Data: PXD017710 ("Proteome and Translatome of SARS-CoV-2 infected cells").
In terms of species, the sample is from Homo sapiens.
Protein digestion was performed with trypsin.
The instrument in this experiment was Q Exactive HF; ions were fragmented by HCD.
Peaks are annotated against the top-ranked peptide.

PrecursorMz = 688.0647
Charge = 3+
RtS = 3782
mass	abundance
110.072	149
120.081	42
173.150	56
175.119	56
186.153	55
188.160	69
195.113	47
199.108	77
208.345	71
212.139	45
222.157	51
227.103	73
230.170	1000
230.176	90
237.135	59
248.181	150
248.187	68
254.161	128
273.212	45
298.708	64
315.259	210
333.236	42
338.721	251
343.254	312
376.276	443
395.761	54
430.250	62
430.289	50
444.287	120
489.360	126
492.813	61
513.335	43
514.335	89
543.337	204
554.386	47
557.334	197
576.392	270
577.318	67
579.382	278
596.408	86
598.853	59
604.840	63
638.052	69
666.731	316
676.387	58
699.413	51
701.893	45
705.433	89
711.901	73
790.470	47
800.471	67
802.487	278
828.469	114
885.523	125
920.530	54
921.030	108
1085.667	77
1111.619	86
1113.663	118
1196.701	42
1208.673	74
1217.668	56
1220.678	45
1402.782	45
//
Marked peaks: {"y1 +K(+229.16)": 376.276, "y2 +L": 489.360, "y3 +S": 576.392, "y4 +E": 705.433, "y5 +P": 802.487, "b1 +(+229.16)-L": 343.254, "b3 +PR": 596.408, "b3(2+)": 298.708, "b5(2+) +PP": 395.761, "b6(2+) +P": 444.287, "b7(2+) +P": 492.813, "b8 +E": 1113.663, "b8(2+)": 557.334, "y6-64": 885.523, "y8-64": 1111.619, "y9-64": 1208.673, "y11-64": 1402.782, "b3-17": 579.382, "b4-17(2+)": 338.721, "b9-64": 1196.701, "a1": 315.259, "a8": 1085.667, "precursor-64(3+)": 666.731, "cleaved tag": 230.170}
Possible sequences: {"(+229.16)-LPRPPPPEM(+15.99)PESLK(+229.16)": 0.99}
Mods: a TMT 6/10/11-plex tag on the N-terminus, oxidation on M9 and a TMT 6/10/11-plex tag on K14
Precursor mass error: +1.2 ppm
Cleavages seen: 11 of 13
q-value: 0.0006
Residues the ladder does not order: P2-R3